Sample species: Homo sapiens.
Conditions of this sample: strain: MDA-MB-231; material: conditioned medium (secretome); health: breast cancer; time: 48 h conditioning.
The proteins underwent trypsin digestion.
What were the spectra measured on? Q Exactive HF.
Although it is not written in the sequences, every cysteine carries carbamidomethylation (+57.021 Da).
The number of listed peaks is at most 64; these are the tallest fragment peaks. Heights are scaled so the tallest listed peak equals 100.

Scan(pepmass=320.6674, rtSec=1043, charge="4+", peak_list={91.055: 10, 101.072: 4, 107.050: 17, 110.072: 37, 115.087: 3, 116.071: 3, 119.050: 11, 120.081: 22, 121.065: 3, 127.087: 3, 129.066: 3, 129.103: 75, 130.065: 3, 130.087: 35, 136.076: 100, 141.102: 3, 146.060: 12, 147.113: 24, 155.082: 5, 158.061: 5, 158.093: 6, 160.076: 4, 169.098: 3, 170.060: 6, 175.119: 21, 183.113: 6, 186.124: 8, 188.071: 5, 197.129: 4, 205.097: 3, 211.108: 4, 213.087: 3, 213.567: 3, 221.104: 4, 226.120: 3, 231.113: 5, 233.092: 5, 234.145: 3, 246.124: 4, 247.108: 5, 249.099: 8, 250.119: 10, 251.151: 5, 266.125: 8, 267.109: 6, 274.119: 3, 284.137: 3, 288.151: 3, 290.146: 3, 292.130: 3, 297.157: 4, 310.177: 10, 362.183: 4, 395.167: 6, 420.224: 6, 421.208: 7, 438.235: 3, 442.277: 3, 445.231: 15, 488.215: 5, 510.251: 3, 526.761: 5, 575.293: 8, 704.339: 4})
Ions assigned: 147.113: y1, 310.177: y2, 438.235: y3, 575.293: y4, 288.151: y4 2+, 704.339: y5, 445.231: y7 2+, 297.157: y7 3+, 526.761: y8 2+, 129.103: y1-H2O, 130.087: y1-NH3, 420.224: y3-H2O, 421.208: y3-NH3, 211.108: b2-NH3, 186.124: internal GK, 249.099: internal EH-H2O, 266.125: internal HQ, 267.109: internal EH, 292.130: internal QY, 395.167: internal EHQ, 101.072: immonium Q, 110.072: immonium H, 136.076: immonium Y
Top candidate: LNYGKEHQYK
Conf.: 99%
Mods: none | Precursor error: +3.7 ppm | Matched intensity: 62% | Cleavages seen: 7 of 9 | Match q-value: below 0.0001 | From protein: Calsyntenin-1 (CLSTN1, O94985) | Protein positions: 225-234 | Taxon: Homo sapiens | Precursor neutral mass: 1278.640 Da | Residues the ladder does not order: L1-N2, G4-K5